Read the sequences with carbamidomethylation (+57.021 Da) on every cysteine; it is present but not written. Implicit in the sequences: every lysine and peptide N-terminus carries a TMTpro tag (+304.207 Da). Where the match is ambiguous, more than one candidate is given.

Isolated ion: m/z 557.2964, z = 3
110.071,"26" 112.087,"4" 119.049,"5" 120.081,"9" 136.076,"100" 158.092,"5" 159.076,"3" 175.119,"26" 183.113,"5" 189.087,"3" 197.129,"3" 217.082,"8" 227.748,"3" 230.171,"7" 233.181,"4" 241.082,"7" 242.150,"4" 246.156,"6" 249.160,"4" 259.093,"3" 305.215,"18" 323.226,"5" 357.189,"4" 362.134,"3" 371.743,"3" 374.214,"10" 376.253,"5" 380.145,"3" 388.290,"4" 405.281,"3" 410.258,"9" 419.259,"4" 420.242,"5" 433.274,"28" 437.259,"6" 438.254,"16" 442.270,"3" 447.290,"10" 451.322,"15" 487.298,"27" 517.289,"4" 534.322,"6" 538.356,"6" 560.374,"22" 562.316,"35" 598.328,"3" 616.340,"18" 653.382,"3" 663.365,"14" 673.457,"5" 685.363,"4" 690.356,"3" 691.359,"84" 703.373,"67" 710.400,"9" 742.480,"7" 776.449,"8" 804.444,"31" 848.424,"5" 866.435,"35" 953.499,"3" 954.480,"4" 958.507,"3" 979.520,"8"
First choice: QEELYSELQAR
Assignment confidence: 0.99
Backbone bonds with an ion: 10 of 10
Protein: Plectin (PLEC, Q15149)
Residues: 3358-3368
Species: Homo sapiens
Precursor neutral mass: 1668.867 Da
Order taken from the database: none
Matched peaks: y1 (175.119) | y2 (246.156) | y3 (374.214) | y4 (487.298) | y5 (616.340) | y6 (703.373) | y7 (866.435) | y8 (979.520) | b1 (433.274) | b2 (562.316) | b3 (691.359) | b4 (804.444) | y1-NH3 (158.092) | y3-NH3 (357.189) | y5-H2O (598.328) | y6-H2O (685.363) | y7-H2O (848.424) | a1 (405.281) | a2 (534.322) | a3 (663.365) | a4 (776.449) | internal SE-CO (189.087) | internal SE (217.082) | internal EE-H2O (241.082) | internal LQ (242.150) | internal EE (259.093) | internal YSE-H2O (362.134) | internal YSE (380.145) | imm(R-NH3) (112.087) | imm(Y) (136.076) | tag ion (305.215)

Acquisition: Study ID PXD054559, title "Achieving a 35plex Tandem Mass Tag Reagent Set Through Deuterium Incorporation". Organism(s): Homo sapiens. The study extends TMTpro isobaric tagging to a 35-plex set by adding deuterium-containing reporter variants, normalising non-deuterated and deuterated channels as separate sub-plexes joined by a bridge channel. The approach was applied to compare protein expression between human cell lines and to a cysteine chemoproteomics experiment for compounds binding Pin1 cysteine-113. Experimental condition: material: cells. Proteolysis: trypsin. Peptide fragmentation: HCD.